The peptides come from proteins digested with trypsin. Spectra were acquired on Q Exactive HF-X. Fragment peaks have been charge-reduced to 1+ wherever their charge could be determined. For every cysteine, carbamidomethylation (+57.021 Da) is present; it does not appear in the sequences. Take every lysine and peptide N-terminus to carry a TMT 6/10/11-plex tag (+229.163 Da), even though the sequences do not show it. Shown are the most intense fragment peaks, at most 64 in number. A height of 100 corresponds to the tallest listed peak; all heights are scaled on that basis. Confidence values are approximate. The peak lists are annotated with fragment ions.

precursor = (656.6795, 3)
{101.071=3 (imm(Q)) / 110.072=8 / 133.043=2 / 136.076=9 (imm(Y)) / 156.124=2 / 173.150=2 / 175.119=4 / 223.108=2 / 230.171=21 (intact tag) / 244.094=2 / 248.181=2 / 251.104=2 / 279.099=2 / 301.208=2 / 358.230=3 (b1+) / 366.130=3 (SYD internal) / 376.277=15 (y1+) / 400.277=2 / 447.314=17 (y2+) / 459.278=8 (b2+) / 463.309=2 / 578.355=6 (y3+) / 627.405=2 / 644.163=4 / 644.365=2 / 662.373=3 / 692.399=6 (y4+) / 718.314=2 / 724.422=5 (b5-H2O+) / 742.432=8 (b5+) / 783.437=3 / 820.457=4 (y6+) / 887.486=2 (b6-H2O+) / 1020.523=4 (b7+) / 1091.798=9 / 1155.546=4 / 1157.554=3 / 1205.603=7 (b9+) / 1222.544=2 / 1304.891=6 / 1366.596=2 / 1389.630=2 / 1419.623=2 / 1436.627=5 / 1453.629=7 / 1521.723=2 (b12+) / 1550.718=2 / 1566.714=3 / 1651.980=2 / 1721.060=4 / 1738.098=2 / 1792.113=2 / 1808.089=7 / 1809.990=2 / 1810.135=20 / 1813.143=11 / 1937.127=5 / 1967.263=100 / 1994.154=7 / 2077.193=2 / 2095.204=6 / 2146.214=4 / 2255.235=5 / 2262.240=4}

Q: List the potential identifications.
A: QTPVSYDQGANMAK (99%)

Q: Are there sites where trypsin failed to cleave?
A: Zero missed sites.

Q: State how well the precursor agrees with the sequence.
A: -1.1 ppm, based on a calculated m/z of 656.6802.